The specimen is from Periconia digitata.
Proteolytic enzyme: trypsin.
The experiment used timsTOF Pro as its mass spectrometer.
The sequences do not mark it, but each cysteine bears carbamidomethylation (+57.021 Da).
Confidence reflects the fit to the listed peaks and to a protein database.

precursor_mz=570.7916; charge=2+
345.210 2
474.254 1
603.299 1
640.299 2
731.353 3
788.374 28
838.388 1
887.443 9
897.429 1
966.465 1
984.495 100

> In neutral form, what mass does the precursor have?
From (m/z − 1.00728) × 2 we get 1139.569 Da.

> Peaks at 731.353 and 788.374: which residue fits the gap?
A residue mass of 57.021, that of glycine (G), matches the observed gap of 57.021.

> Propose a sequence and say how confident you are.
  GVPVGQEEPTK	0.99

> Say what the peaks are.
345.210 y(3), 474.254 y(4), 603.299 y(5), 731.353 y(6), 788.374 y(7), 887.443 y(8), 984.495 y(9)

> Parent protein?
Activator of Hsp90 ATPase AHSA1-like N-terminal domain-containing protein (PDIGIT_LOCUS3480, A0A9W4XG41), residues 297 to 307.

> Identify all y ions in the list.
y3, y4, y5, y6, y7, y8 and y9.